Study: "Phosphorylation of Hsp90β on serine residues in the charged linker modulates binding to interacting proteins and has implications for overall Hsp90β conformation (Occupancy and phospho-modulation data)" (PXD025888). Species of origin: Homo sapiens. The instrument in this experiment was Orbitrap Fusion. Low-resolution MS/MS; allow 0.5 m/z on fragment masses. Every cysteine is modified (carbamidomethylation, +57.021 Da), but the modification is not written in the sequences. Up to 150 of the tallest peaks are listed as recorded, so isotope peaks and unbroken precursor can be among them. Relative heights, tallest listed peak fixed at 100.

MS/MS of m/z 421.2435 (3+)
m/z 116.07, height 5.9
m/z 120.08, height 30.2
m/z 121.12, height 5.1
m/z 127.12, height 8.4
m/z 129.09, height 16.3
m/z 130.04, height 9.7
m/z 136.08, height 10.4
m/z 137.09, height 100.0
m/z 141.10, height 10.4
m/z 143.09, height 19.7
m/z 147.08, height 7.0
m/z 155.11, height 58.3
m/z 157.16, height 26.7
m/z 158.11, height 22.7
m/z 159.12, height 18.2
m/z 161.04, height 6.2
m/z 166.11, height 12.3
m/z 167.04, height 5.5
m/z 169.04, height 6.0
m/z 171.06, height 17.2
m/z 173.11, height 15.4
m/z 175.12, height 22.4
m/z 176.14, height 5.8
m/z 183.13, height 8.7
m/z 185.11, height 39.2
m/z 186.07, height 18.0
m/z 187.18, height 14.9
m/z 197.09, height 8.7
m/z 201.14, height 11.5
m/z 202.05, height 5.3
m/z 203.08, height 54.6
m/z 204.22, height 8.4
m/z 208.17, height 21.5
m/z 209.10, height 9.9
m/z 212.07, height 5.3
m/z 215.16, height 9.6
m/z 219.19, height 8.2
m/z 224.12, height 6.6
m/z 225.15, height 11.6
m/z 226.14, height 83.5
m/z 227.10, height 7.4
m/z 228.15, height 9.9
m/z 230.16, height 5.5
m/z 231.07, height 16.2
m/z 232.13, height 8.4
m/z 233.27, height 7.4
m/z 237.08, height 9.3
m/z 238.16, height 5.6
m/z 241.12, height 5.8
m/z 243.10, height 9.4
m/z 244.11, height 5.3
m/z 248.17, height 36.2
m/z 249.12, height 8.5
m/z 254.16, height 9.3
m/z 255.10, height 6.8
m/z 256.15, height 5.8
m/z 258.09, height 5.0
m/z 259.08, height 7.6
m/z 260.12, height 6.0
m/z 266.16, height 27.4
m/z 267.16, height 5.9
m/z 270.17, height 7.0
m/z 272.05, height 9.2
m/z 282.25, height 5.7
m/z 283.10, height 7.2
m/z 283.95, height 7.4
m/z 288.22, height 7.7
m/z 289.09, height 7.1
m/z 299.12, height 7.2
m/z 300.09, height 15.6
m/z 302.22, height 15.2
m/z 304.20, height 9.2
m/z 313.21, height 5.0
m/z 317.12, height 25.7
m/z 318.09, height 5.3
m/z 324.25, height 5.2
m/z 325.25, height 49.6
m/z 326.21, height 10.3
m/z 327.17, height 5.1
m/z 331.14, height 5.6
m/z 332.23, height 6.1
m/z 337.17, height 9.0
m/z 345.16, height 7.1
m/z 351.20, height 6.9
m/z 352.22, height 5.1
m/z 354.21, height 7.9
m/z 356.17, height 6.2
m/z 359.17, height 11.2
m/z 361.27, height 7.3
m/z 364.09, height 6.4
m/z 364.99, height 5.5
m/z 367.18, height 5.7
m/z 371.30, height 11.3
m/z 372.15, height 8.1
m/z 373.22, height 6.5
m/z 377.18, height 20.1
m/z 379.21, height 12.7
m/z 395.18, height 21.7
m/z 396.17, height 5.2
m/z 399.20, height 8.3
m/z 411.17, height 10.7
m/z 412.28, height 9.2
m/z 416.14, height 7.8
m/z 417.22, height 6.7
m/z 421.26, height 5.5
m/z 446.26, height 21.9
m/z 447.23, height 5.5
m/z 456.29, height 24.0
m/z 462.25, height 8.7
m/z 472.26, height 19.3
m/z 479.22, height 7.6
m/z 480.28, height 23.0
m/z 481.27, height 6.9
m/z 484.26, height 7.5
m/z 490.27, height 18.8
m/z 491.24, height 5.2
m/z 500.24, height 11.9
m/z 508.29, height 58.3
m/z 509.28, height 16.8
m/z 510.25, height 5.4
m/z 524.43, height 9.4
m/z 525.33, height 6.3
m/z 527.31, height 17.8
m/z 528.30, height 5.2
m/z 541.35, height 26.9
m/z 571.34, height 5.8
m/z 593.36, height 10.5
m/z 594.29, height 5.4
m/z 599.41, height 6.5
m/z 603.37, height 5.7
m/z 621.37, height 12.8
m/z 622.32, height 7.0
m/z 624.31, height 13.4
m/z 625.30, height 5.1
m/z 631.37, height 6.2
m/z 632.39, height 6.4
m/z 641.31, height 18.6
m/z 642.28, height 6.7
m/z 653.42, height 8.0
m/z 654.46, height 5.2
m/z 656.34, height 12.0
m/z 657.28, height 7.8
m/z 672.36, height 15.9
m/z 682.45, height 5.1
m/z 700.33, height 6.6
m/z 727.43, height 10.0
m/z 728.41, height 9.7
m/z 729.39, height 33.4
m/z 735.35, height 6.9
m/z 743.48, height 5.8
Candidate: K[Label:13C(6)15N(2)]EELLNAMVAK[Label:13C(6)15N(2)]
Confidence: 99%
Competing matches: none found
Calculated monoisotopic mass: 1260.7083 Da
Precursor mass error: +0.3 ppm
Intensity explained: 31%
Organism: Homo sapiens
Measured neutral mass: 1260.709 Da
Residues whose order the peaks leave open: K1-E2
Marked peaks: y1-H2O 137.09 | y1 155.11 | y2-H2O 208.17 | y2 226.14 | b2-H2O 248.17 | b2 266.16 | y3 325.25 | a3 367.18 | b3-H2O 377.18 | b3 395.18 | b3 M+1 396.17 | y4 456.29 | b4 508.29 | b4 M+1 509.28 | y5 527.31 | y5 M+1 528.30 | b5 621.37 | y6 641.31 | y6 M+1 642.28 | b6 735.35